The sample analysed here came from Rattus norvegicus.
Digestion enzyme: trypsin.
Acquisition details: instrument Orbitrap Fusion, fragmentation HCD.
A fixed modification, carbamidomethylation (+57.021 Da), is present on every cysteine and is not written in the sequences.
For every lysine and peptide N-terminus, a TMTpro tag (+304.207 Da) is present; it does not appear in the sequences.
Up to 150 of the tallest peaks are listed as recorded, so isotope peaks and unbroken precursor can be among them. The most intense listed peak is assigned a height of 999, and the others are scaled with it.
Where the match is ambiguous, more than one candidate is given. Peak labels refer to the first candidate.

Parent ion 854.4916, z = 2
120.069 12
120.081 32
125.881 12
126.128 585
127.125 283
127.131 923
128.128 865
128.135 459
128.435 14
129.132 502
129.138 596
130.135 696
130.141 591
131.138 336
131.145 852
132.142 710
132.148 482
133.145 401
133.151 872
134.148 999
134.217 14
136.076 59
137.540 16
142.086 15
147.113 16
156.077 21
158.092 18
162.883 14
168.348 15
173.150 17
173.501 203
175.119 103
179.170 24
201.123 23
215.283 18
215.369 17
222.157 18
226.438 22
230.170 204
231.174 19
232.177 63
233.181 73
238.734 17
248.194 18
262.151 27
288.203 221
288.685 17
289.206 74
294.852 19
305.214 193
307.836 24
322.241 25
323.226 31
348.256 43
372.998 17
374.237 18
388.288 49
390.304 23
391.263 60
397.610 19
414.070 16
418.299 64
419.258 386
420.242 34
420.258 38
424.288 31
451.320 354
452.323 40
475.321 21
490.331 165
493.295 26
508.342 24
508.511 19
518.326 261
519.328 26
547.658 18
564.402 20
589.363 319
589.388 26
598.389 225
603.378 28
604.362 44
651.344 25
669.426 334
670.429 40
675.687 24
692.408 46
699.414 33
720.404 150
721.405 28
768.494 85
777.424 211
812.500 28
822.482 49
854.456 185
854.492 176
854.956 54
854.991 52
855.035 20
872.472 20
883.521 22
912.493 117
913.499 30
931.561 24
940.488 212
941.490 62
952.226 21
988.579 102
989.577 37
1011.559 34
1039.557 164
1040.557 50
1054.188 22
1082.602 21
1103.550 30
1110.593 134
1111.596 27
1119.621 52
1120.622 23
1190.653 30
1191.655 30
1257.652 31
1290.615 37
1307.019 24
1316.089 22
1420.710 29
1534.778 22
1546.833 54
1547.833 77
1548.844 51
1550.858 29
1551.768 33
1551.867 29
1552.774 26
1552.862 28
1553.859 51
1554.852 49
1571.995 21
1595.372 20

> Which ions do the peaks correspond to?
immonium F	120.081
tag reporter	126.128
tag reporter	127.125
tag reporter	127.131
tag reporter	128.128
tag reporter	128.135
tag reporter	129.132
tag reporter	129.138
tag reporter	130.135
tag reporter	130.141
tag reporter	131.138
tag reporter	131.145
tag reporter	132.142
tag reporter	132.148
tag reporter	133.145
tag reporter	133.151
tag reporter	134.148
immonium Y	136.076
tag ion	305.214
a1	391.263
b1	419.258
b1 iso1	420.258
y1	451.320
y1 iso1	452.323
a2	490.331
b2	518.326
b2 iso1	519.328
b3	589.363
y2	598.389
y3	669.426
y3 iso1	670.429
a4	692.408
b4	720.404
b4 iso1	721.405
y4	768.494
b5	777.424
precursor^2	854.492
precursor^2 iso1	854.991
a6	912.493
a6 iso1	913.499
y5	931.561
b6	940.488
b6 iso1	941.490
y6	988.579
y6 iso1	989.577
a7	1011.559
b7	1039.557
b7 iso1	1040.557
a8	1082.602
b8	1110.593
b8 iso1	1111.596
y7	1119.621
y7 iso1	1120.622
y8	1190.653
y8 iso1	1191.655
b9	1257.652

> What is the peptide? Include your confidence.
NVAMGYVAFK
Estimated confidence: secure

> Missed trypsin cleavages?
Zero.

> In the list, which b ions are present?
b1, b2, b3, b4, b5, b6, b7, b8 and b9.

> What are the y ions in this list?
y1, y2, y3, y4, y5, y6, y7 and y8.